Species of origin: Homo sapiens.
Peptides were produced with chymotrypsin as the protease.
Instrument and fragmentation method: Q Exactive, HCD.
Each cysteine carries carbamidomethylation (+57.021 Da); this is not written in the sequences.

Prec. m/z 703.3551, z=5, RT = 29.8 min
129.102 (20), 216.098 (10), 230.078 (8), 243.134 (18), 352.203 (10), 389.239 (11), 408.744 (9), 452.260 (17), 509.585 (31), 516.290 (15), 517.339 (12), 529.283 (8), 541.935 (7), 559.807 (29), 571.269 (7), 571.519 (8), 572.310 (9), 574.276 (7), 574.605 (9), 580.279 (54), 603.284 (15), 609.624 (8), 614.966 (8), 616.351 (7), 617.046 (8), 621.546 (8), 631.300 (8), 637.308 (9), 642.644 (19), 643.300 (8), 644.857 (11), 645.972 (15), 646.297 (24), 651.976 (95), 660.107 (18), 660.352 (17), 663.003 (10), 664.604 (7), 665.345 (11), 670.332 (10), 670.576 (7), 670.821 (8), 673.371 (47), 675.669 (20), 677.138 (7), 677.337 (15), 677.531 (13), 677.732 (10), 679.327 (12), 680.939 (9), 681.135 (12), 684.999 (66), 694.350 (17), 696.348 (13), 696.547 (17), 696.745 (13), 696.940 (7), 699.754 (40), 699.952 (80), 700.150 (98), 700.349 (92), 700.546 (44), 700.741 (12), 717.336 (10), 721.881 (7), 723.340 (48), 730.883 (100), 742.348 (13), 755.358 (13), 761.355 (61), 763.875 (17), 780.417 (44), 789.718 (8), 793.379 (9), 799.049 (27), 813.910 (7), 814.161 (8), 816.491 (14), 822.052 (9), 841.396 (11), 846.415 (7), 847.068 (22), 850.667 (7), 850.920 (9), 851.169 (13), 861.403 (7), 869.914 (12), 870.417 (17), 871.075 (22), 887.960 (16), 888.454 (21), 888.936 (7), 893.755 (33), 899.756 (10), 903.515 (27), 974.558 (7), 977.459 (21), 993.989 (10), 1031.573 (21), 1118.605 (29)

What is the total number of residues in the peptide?
Residue count: 33.

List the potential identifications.
1. SERRERREGPGSEPDSQVDGGLSGASLGEKKEL (almost certain)

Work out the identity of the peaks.
216.10 int SQ, 230.08 int DGG, 243.13 y2-H2O, 352.20 y6^2+, 389.24 y3, 408.74 y7^2+, 452.26 y8^2+, 509.59 b13^3+, 516.29 y10^2+, 517.34 y4, 529.28 b4, 541.94 b14^3+, 559.81 y11^2+, 580.28 b15^3+, 616.35 y12^2+, 644.86 y13^2+, 651.98 b17^3+, 663.00 y20^3+, 673.37 y14^2+, 685.00 b18^3+, 699.75 parent-H2O^5+, 699.95 parent-NH3^5+, 700.15 parent-NH3^5+ isotope, 700.35 parent-NH3^5+ 2nd isotope, 700.55 parent-NH3^5+ 3rd isotope, 721.88 y15-H2O^2+, 723.34 b19^3+, 730.88 y15^2+, 742.35 b20^3+, 755.36 b13-NH3^2+, 761.36 b21^3+, 763.88 b13^2+, 780.42 y16^2+, 799.05 b22^3+, 847.07 b24^3+, 861.40 b15-NH3^2+, 869.91 b15^2+, 870.42 b15^2+ isotope, 887.96 y18^2+, 888.45 y18^2+ isotope, 899.76 b26^3+, 903.52 y8, 974.56 y9, 977.46 b17^2+, 1031.57 y10, 1118.61 y11

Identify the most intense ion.
The signal at m/z 730.883 corresponds to y15^2+, namely the last 15 residues (DGGLSGASLGEKKEL), charge 2+.

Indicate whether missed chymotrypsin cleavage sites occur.
After L22 and L27; 2 in total.

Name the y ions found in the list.
y3, y4, y6, y7, y8, y9, y10, y11, y12, y13, y14, y15, y16, y18 and y20.